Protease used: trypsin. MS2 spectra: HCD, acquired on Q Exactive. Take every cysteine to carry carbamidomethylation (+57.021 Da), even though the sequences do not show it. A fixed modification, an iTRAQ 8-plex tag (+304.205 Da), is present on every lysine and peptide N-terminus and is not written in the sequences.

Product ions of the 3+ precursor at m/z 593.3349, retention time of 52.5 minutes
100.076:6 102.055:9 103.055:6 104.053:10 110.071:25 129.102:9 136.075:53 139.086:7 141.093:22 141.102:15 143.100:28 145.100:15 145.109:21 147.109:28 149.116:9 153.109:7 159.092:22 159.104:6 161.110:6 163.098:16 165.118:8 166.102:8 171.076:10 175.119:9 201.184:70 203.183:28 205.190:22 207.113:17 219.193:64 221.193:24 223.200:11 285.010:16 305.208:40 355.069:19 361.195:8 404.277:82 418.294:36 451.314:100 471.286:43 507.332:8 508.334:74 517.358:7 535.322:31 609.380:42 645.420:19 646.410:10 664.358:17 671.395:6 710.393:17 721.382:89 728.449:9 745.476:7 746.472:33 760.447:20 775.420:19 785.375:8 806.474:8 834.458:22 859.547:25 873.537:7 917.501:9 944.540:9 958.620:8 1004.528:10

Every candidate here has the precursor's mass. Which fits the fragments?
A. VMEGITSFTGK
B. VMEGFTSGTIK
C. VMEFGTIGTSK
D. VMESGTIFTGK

A = VMEGITSFTGK.

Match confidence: 99%
Fragment ions: {"102.055": "immonium E", "104.053": "immonium M", "305.208": "tag ion", "404.277": "b1", "451.314": "y1", "507.332": "a2", "508.334": "y2", "535.322": "b2", "609.380": "y3", "664.358": "b3", "721.382": "b4", "834.458": "b5", "917.501": "b6-H2O", "944.540": "y6", "1004.528": "b7-H2O"}